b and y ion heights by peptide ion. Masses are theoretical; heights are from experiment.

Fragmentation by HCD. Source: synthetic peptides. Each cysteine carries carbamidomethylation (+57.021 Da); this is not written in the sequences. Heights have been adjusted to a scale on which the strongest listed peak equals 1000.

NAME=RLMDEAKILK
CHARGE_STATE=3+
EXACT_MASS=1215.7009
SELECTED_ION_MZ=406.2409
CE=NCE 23
# m/z, Height, label
147.113, 745, y1
201.120, 63, b3^2
251.192, 136, y4^2
260.197, 144, y2
270.192, 187, b2
286.710, 995, y5^2
351.231, 277, y6^2
373.281, 311, y3
401.233, 344, b3
422.721, 74, b7^2
479.263, 568, b8^2
501.376, 305, y4
516.260, 1000, b4
535.805, 553, b9^2
572.413, 212, y5
645.302, 979, b5
716.340, 487, b6
816.483, 74, y7
844.435, 257, b7
//

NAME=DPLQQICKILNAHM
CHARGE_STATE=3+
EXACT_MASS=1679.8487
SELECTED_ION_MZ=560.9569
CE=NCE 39
# m/z, Height, label
150.058, 93, y1
213.087, 671, b2
287.117, 1000, y2
326.171, 308, b3
358.154, 292, y3
413.734, 90, y7^2
454.230, 227, b4
472.197, 391, y4
493.749, 229, y8^2
550.291, 131, y9^2
582.288, 204, b5
585.281, 743, y5
614.320, 139, y10^2
678.350, 148, y11^2
695.372, 135, b6
698.365, 446, y6
734.892, 164, y12^2
826.460, 250, y7
855.403, 56, b7
986.491, 274, y8
1096.582, 21, b9
1099.575, 136, y9
1227.634, 43, y10
//

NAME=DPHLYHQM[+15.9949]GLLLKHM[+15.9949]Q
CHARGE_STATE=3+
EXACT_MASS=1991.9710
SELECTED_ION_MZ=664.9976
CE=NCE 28
# m/z, Height, label
147.076, 1000, y1
213.087, 101, b2
294.112, 293, y2
350.146, 193, b3
393.221, 49, y6^2
431.171, 229, y3
446.209, 73, b7^2
463.230, 290, b4
551.791, 52, y9^2
559.266, 167, y4
604.779, 127, b10^2
661.322, 195, b11^2
672.350, 175, y5
684.350, 95, y11^2
765.881, 141, y12^2
785.434, 229, y6
822.423, 185, y13^2
890.953, 86, y14^2
923.958, 111, b15^2
//

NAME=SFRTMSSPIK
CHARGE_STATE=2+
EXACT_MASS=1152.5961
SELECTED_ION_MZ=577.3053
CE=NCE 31
# m/z, Height, label
147.113, 636, y1
235.108, 39, b2
260.197, 67, y2
357.250, 243, y3
391.209, 22, b3
399.184, 66, b7^2
444.282, 51, y4
447.711, 135, b8^2
623.297, 68, b5
710.329, 93, b6
763.402, 75, y7
797.361, 1000, b7
894.414, 34, b8
1007.498, 582, b9
//

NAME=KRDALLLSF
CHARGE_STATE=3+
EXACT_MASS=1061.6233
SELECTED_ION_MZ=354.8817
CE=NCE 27
# m/z, Height, label
166.086, 1000, y1
200.619, 12, b3^2
253.118, 234, y2
285.203, 10, b2
292.679, 57, b5^2
349.221, 213, b6^2
400.230, 11, b3
405.763, 65, b7^2
449.279, 50, b8^2
471.267, 29, b4
584.352, 288, b5
697.436, 665, b6
810.520, 59, b7
//

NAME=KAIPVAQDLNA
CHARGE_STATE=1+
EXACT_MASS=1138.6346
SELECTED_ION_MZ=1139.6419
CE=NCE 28
# m/z, Height, label
313.223, 94, b3
410.276, 24, b4
509.345, 317, b5
560.267, 41, y5
580.382, 278, b6
631.305, 70, y6
708.440, 237, b7
730.373, 14, y7
823.467, 360, b8
827.426, 1000, y8
936.551, 395, b9
940.510, 182, y9
1011.547, 27, y10
1050.594, 281, b10
//

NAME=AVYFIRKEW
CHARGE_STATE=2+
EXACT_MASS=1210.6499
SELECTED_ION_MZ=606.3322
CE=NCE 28
# m/z, Height, label
171.113, 221, b2
205.097, 82, y1
334.140, 7, y2
334.176, 138, b3
439.748, 91, y6^2
462.235, 35, y3
481.245, 35, b4
504.287, 245, b8^2
521.279, 1000, y7^2
570.814, 167, y8^2
618.336, 128, y4
731.420, 253, y5
750.430, 34, b6
878.488, 525, y6
1007.567, 79, b8
1041.552, 828, y7
1140.620, 17, y8
//

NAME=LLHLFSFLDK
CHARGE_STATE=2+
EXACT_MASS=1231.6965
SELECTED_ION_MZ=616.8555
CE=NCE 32
# m/z, Height, label
147.113, 234, y1
227.175, 104, b2
262.140, 205, y2
364.234, 406, b3
375.224, 116, y3
477.318, 83, b4
503.771, 1000, y8^2
522.292, 41, y4
560.313, 137, y9^2
609.324, 115, y5
756.393, 321, y6
858.487, 54, b7
869.477, 319, y7
1006.536, 171, y8
//

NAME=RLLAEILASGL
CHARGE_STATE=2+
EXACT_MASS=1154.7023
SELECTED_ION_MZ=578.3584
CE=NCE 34
# m/z, Height, label
132.102, 357, y1
189.123, 475, y2
270.192, 9, b2
276.155, 257, y3
292.182, 17, b5^2
347.193, 71, y4
348.724, 86, b6^2
383.277, 16, b3
405.266, 127, b7^2
440.784, 23, b8^2
454.314, 34, b4
460.277, 17, y5
484.300, 17, b9^2
583.356, 421, b5
696.440, 1000, b6
809.524, 601, b7
880.561, 533, b8
967.594, 211, b9
1024.615, 184, b10
//

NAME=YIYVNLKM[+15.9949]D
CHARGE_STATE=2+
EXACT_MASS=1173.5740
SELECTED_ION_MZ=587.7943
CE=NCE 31
# m/z, Height, label
134.045, 19, y1
277.155, 964, b2
281.080, 256, y2
409.175, 583, y3
440.218, 230, b3
449.721, 34, y7^2
506.263, 12, y8^2
522.259, 247, y4
539.286, 21, b4
636.302, 614, y5
653.329, 25, b5
735.371, 357, y6
766.413, 56, b6
898.434, 1000, y7
1011.518, 61, y8
//

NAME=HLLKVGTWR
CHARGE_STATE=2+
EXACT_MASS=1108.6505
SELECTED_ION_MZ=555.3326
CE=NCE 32
# m/z, Height, label
175.119, 207, y1
251.150, 792, b2
361.198, 18, y2
364.234, 94, b3
373.719, 26, y6^2
430.261, 26, y7^2
462.246, 20, y3
486.803, 91, y8^2
492.329, 30, b4
519.267, 162, y4
618.336, 228, y5
746.431, 372, y6
859.515, 1000, y7
972.599, 249, y8
//

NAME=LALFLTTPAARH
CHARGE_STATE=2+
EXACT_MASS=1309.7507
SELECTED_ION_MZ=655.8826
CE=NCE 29
# m/z, Height, label
156.077, 81, y1
185.128, 416, b2
298.213, 569, b3
312.178, 31, y2
326.680, 9, y6^2
377.204, 20, y7^2
383.215, 25, y3
433.746, 60, y8^2
445.281, 360, b4
454.252, 22, y4
507.280, 151, y9^2
551.305, 829, y5
558.365, 81, b5
563.822, 157, y10^2
578.348, 6, b11^2
599.341, 58, y11^2
652.353, 447, y6
659.413, 29, b6
753.400, 1000, y7
760.460, 10, b7
866.484, 567, y8
1013.553, 322, y9
1126.637, 54, y10
1155.688, 33, b11
1197.674, 9, y11
//